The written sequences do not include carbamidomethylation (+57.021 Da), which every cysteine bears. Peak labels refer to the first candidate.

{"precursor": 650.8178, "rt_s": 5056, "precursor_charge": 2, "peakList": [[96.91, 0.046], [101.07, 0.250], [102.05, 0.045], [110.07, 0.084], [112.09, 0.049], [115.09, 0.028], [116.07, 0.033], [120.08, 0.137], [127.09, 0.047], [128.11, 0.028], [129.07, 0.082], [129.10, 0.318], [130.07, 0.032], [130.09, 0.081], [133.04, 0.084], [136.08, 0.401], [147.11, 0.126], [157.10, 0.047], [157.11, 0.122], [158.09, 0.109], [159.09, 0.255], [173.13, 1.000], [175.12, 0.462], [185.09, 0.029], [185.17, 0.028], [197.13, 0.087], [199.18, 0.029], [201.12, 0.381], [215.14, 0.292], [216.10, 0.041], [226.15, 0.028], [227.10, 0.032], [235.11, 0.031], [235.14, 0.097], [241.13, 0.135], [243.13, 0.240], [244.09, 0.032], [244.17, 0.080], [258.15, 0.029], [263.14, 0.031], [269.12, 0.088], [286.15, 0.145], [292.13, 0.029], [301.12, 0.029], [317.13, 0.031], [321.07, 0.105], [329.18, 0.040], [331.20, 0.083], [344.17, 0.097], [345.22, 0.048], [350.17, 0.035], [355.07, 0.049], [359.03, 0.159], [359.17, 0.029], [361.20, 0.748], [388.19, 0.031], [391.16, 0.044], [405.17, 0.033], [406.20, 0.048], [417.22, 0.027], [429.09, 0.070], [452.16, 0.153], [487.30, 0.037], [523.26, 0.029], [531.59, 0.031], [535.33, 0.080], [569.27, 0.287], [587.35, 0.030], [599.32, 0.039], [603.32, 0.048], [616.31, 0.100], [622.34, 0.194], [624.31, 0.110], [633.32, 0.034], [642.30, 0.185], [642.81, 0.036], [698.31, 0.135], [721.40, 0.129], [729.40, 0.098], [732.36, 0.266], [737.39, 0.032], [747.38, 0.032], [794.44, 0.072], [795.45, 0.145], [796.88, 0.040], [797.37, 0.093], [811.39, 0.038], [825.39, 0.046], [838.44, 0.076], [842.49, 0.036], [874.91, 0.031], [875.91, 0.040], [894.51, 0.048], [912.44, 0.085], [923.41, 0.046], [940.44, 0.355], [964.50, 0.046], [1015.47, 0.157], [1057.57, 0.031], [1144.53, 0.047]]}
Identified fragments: immonium E (102.05); immonium R-NH3 (112.09); y1-H2O (157.11); y1-NH3 (158.09); immonium W (159.09); y1 (175.12); b2-NH3 (269.12); b2 (286.15); y2-NH3 (344.17); y2 (361.20); b7(2+) (406.20); b5 (569.27); y4 (603.32); parent-NH3(2+) (642.30); b6 (698.31); y5 (732.36); b7 (811.39); a8 (912.44); b8-NH3 (923.41); b8 (940.44); y8 (1015.47); y9 (1144.53)
Candidates, best first:
1. REPADELEWR (0.99)
Mods: none
Calculated mass: 1299.6208 Da
Cleavages seen: 7 of 9
Neutral mass: 1299.621 Da
Residues whose order the peaks leave open: P3-D5

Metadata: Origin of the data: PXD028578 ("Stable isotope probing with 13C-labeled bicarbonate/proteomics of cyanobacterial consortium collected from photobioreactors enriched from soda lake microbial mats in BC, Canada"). Stable isotope probing with 13C-bicarbonate combined with metaproteomics was used to follow carbon transfer from the cyanobacterium Candidatus Phormidium alkaliphilum to heterotrophic members of an alkaliphilic soda-lake consortium. Cultures from a stirred photobioreactor received 2% 13C bicarbonate under a 16:8 h light:dark cycle. Samples were taken initially and at the end of each day and night over two days. Conditions of this sample: organism: cyanobacterial consortium (Candidatus Phormidium alkaliphilum with heterotrophic bacteria); material: cell pellet; treatment: 13C-bicarbonate (2% 13C); setting: stirred photobioreactor, 16:8 h light:dark. The digest was prepared with trypsin. Fragmentation: HCD; instrument: Q Exactive.